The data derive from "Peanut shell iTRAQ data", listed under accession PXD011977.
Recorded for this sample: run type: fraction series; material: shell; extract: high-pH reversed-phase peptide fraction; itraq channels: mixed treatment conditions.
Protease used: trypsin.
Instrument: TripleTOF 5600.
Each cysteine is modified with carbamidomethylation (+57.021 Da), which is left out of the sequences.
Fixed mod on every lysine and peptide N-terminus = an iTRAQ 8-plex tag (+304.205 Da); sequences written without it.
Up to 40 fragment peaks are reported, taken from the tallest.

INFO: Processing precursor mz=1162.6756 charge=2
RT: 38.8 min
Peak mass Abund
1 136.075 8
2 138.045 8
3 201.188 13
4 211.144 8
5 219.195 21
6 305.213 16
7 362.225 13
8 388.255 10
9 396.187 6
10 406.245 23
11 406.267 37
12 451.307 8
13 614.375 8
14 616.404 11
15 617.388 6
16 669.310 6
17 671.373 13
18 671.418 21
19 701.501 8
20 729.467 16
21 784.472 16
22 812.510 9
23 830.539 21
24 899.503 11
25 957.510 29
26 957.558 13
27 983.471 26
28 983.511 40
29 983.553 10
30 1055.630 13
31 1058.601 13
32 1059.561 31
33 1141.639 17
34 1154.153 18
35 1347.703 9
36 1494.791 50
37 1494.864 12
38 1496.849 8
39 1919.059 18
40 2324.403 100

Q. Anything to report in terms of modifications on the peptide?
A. No.

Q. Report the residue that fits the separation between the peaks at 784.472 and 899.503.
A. Delta = 115.031; match: aspartate (D) (residue mass 115.027).

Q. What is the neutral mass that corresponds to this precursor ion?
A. Neutral mass = 2 × (m/z − 1.00728) = 2323.337 Da.

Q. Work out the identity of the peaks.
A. 451.307 = y1 +K, 614.375 = y2 +Y, 784.472 = y4 +IG, 899.503 = y5 +D, 1141.639 = y7 +LE, 1494.791 = y10 +PQQ, 1919.059 = y14, 406.267 = b1 +T, 616.404 = b3 +PI, 729.467 = b4 +L, 830.539 = b5 +T, 1055.630 = b7 +PQ, 812.510 = b5-H2O, 1154.153 = precursor-NH3^2+, 136.075 = Y immonium

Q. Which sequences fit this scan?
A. TPILTPQQLEDIGYK (prob. 99%)

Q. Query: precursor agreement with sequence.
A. The error is +5.1 ppm relative to the theoretical m/z of 1162.6697.

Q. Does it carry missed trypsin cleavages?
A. Missed sites: 0.